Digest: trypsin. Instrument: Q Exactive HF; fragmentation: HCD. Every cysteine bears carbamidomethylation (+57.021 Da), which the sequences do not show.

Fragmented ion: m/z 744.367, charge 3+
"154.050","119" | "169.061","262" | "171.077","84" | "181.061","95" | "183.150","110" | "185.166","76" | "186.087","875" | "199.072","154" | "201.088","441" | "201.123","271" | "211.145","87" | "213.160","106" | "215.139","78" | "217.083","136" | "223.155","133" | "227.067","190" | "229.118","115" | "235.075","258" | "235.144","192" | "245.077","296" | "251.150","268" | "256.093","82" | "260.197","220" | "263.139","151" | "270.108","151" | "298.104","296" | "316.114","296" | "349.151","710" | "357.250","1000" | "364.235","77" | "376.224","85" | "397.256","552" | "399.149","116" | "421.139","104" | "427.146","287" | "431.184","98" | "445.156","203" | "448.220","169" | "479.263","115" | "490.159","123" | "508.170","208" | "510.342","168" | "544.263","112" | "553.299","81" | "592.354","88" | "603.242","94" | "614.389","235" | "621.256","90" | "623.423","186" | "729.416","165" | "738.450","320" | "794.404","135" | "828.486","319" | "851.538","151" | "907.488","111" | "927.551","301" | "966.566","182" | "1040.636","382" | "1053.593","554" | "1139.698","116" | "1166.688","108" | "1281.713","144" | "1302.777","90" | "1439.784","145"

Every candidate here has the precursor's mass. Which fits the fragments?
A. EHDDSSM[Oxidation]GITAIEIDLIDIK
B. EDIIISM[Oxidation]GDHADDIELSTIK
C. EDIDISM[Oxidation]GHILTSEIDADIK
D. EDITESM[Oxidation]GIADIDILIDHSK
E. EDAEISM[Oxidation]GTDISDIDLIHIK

EDAEISM[Oxidation]GTDISDIDLIHIK, option E.

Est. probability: 99%
Ion assignments: 260.197 -> y2; 397.256 -> y3; 510.342 -> y4; 623.423 -> y5; 738.450 -> y6; 851.538 -> y7; 966.566 -> y8; 1053.593 -> y9; 1166.688 -> y10; 1281.713 -> y11; 1439.784 -> y13; 245.077 -> b2; 316.114 -> b3; 445.156 -> b4; 227.067 -> b2-H2O; 298.104 -> b3-H2O; 427.146 -> b4-H2O; 217.083 -> a2; 364.235 -> LIH internal; 421.139 -> M[Oxidation]GTD internal; 479.263 -> DLIH internal